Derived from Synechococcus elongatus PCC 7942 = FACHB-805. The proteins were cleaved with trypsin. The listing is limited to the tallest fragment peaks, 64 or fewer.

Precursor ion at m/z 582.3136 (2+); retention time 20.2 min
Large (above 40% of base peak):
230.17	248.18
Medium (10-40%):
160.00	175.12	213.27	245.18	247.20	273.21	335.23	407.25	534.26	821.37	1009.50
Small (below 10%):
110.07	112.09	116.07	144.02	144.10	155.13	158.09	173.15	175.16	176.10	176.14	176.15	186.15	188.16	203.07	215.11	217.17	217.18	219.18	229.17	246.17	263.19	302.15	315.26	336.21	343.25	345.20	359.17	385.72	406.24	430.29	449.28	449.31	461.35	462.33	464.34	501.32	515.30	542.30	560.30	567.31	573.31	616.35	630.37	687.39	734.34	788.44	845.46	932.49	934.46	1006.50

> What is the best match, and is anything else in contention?
1. [TMT6plex]-LSAEGTGSGR [0.99]

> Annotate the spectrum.
112.09 = Imm-R-NH3, 158.09 = y1-NH3, 175.12 = y1, 215.11 = y2-NH3, 230.17 = intact tag, 302.15 = y3-NH3, 315.26 = a1, 343.25 = b1, 359.17 = y4-NH3, 430.29 = b2, 501.32 = b3, 534.26 = y6, 573.31 = p-H2O^2, 630.37 = b4, 687.39 = b5, 734.34 = y8, 788.44 = b6, 821.37 = y9, 845.46 = b7, 932.49 = b8

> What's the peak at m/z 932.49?
At m/z 932.49: b8, corresponding to the first 8 residues (LSAEGTGS), charge 1+.

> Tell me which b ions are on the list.
b1, b2, b3, b4, b5, b6, b7 and b8.

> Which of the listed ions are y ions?
y1, y6, y8 and y9.

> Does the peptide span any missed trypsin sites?
Count: 0.